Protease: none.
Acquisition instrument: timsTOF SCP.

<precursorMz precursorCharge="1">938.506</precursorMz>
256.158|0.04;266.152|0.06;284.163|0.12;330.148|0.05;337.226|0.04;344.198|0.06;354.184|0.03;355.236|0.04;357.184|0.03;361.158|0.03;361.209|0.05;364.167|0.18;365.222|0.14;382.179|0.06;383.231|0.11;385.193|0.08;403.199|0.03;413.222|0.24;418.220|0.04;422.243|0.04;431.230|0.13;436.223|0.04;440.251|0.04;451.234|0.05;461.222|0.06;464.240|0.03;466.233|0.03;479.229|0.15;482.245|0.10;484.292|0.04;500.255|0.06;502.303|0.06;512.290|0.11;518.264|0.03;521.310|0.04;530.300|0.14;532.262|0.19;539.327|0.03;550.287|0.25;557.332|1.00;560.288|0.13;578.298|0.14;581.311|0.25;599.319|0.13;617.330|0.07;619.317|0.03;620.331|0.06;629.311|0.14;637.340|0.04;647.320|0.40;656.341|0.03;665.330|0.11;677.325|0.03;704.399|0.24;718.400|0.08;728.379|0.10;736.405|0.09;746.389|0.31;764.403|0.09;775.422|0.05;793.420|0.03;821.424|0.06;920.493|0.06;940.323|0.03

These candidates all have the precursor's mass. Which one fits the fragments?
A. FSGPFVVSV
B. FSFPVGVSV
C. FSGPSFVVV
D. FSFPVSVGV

Answer: D

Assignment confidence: 99%
Peak annotations:
266.152: internal PVS-H2O
284.163: internal PVS
344.198: internal FPV
354.184: a(3)
361.209: y(4)
382.179: b(3)
383.231: internal PVSV
431.230: internal SFPV
440.251: internal PVSVG
451.234: a(4)
461.222: b(4)-H2O
479.229: b(4)
539.327: y(6)-H2O
557.332: y(6)
560.288: b(5)-H2O
578.298: b(5)
637.340: a(6)
647.320: b(6)-H2O
665.330: b(6)
704.399: y(7)
736.405: a(7)
746.389: b(7)-H2O
764.403: b(7)
793.420: a(8)
821.424: b(8)
920.493: precursor-H2O